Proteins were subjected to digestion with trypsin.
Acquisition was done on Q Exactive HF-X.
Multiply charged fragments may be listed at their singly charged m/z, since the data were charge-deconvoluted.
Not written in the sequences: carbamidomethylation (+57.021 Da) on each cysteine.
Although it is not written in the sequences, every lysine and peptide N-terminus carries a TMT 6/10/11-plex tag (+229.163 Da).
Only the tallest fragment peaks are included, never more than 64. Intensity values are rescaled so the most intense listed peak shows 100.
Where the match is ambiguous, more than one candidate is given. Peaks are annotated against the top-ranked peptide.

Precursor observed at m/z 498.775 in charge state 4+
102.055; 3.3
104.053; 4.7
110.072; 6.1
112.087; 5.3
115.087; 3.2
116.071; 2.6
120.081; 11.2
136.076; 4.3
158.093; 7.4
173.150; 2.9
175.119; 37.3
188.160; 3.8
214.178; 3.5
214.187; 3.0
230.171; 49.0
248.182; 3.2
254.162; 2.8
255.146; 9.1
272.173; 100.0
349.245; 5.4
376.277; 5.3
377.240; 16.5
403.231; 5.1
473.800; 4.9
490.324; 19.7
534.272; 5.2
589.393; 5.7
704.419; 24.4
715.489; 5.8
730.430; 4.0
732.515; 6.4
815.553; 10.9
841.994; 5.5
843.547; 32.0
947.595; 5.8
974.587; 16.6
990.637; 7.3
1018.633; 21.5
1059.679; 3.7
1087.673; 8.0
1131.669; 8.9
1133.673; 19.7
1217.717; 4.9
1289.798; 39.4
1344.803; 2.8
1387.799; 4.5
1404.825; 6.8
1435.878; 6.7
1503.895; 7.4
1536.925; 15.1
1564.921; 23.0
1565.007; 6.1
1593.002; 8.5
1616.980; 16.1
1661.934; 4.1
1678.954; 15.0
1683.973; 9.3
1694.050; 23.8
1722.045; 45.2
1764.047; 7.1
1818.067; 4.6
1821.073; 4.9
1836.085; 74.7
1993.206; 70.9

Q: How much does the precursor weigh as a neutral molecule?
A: 1991.071 Da. Working: subtract the proton mass 1.00728 from the m/z, then multiply by 4.

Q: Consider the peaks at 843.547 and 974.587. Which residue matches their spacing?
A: The gap comes to 131.040. The residue that fits is methionine (M), residue mass 131.040.

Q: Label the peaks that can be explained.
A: [(230.171, "whole tag"), (175.119, "y1"), (843.547, "b3"), (974.587, "b4"), (815.553, "a3"), (1087.673, "b5"), (158.093, "y1-NH3"), (715.489, "b2"), (349.245, "b2-H2O++"), (112.087, "Imm-R-NH3"), (534.272, "y4"), (403.231, "y3"), (104.053, "Imm-M"), (1059.679, "a5"), (102.055, "Imm-E")]

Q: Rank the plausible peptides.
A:
1. KQQMLENQMEVR 0.99

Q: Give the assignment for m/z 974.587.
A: The ion at m/z 974.587 is b4, corresponding to the first 4 residues (KQQM), charge 1+.

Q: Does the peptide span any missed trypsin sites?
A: After K1; 1 in total.

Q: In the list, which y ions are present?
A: y1, y3 and y4.

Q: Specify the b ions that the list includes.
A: b2, b3, b4 and b5.